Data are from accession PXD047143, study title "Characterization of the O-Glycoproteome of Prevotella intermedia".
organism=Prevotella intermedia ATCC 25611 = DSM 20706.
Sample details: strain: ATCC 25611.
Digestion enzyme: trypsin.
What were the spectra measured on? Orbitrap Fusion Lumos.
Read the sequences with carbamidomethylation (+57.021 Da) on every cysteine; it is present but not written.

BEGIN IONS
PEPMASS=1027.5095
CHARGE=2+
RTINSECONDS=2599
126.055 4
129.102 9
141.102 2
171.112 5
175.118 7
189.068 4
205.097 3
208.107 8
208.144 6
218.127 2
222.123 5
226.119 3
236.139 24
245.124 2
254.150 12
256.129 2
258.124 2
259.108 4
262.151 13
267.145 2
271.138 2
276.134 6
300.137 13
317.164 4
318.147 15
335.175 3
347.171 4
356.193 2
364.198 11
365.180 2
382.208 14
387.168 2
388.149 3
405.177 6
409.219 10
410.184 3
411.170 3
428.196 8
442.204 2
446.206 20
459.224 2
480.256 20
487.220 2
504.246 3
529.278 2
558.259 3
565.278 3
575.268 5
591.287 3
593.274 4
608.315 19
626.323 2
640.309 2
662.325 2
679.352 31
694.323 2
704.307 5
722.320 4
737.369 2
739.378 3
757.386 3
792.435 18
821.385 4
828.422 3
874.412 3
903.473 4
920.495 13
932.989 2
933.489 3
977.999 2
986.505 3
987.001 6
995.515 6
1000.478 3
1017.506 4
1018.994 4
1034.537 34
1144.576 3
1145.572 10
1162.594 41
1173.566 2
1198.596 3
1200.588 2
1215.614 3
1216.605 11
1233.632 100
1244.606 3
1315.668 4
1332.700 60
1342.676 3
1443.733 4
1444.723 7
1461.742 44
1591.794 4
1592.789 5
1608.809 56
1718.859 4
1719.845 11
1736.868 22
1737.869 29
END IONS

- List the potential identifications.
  {"M[Oxidation]K[Acetyl]QFEVAQNQLAQAFSR": "85%", "[Acetyl]-M[Oxidation]KQFEVAQNQLAQAFSR": "5%"}
Too few site-determining ions to place the modification firmly.

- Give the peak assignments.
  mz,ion
175.118,y1
262.151,y2
409.219,y3
480.256,y4
608.315,y5
679.352,y6
792.435,y7
920.495,y8
1034.537,y9
1162.594,y10
1233.632,y11
1332.700,y12
1461.742,y13
1608.809,y14
1736.868,y15
318.147,b2
446.206,b3
593.274,b4
722.320,b5
821.385,b6
245.124,y2-NH3
591.287,y5-NH3
662.325,y6-NH3
903.473,y8-NH3
1017.506,y9-NH3
1144.576,y10-H2O
1145.572,y10-NH3
1215.614,y11-H2O
1216.605,y11-NH3
1315.668,y12-NH3
1443.733,y13-H2O
1444.723,y13-NH3
1591.794,y14-NH3
1718.859,y15-H2O
1719.845,y15-NH3
254.150,b2-CH4SO
300.137,b2-H2O
382.208,b3-CH4SO
428.196,b3-H2O
529.278,b4-CH4SO
575.268,b4-H2O
704.307,b5-H2O
757.386,b6-CH4SO
828.422,b7-CH4SO
874.412,b7-H2O
565.278,a4
694.323,a5
995.515,prec-CH4SO++
1018.994,prec-NH3++
171.112,int. VA
271.138,int. AQA
276.134,int. QF
347.171,int. QAF
356.193,int. NQL
387.168,int. QFE-H2O
405.177,int. QFE
442.204,int. AQNQ
504.246,int. QFEV
1592.789,y14-NH3 M+1
1737.869,y15 M+1

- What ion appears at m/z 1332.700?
  The peak at m/z 1332.700 is y12: the last 12 residues (VAQNQLAQAFSR), charge 1+.